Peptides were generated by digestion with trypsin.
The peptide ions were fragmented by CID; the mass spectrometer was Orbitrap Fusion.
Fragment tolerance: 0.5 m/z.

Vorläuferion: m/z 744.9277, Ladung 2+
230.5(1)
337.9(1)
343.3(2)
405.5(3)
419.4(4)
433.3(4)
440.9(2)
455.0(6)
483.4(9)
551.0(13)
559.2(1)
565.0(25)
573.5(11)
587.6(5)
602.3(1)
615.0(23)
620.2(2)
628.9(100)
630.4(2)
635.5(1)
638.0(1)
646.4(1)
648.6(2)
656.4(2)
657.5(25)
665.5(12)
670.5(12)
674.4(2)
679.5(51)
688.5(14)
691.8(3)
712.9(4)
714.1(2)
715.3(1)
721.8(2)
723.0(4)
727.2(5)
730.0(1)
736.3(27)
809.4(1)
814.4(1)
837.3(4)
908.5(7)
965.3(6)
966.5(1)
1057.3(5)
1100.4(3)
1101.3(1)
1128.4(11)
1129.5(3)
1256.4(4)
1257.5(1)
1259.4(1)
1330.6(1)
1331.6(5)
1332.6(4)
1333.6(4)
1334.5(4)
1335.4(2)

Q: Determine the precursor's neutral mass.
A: A neutral mass of 1487.841 Da follows from (m/z − 1.00728) × 2.

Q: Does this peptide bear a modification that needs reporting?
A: Yes, the peptide has a TMT 6/10/11-plex tag on the N-terminus and a TMT 6/10/11-plex tag on K1.

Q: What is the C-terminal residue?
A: Leucine or isoleucine, i.e. L/I.

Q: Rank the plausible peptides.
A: [TMT6plex]-K[TMT6plex]SYAGYQTL (prob. 99%)

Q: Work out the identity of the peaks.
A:
628.9 → b7++
679.5 → b8++
565.0 → b6++
1128.4 → b6
483.4 → b5++
908.5 → b4
965.3 → b5
1256.4 → b7
837.3 → b3
1129.5 → b6 isotope
1100.4 → a6
674.4 → b2
1257.5 → b7 isotope
966.5 → b5 isotope

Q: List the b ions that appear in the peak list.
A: b2, b3, b4, b5, b6, b7 and b8.